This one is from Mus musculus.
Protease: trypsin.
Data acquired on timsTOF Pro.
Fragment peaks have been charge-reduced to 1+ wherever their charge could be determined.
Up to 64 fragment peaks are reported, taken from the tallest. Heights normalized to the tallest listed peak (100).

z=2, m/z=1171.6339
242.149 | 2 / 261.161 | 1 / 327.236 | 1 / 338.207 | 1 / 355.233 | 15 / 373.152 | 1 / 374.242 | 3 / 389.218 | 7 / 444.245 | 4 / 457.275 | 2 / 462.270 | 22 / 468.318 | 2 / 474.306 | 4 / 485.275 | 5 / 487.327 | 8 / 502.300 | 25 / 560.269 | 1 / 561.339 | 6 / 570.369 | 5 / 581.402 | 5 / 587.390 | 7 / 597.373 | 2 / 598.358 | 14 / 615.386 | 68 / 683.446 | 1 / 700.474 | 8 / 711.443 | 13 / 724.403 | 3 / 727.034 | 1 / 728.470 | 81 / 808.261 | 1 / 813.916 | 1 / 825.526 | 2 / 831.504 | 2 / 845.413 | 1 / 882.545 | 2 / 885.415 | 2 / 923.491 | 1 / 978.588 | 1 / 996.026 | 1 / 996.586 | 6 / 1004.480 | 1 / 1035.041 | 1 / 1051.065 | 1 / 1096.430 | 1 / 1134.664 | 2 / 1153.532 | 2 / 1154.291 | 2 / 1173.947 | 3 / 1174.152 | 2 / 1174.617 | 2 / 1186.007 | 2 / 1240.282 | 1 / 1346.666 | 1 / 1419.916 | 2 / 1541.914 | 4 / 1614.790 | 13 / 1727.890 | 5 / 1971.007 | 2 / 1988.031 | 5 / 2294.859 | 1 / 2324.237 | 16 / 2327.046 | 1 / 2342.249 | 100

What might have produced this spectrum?
QLIFIIPGNPGYSAFYVPFAK - 0.99

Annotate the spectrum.
y4+ at 462.27, y5+ at 561.34, y6+ at 724.40, y12+ at 1346.67, y15+ at 1614.79, y16+ at 1727.89, y18+ at 1988.03, y19++ at 1051.07, b2+ at 242.15, b3+ at 355.23, b4+ at 502.30, b5+ at 615.39, b6+ at 728.47, b7+ at 825.53, b8+ at 882.55, b9+ at 996.59, y18-NH3+ at 1971.01, b3-NH3+ at 338.21, b4-NH3+ at 485.28, b5-H2O+ at 597.37, b5-NH3+ at 598.36, b6-NH3+ at 711.44, a3+ at 327.24, a4+ at 474.31, a5+ at 587.39, a6+ at 700.47, parent+ at 2342.25, int(IF) at 261.16, int(LIF) at 374.24, int(LIFI) at 487.33

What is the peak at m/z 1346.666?
m/z 1346.666, ion y12+, the last 12 residues (PGYSAFYVPFAK), charge 1+.

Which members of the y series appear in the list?
y4, y5, y6, y12, y15, y16, y18 and y19.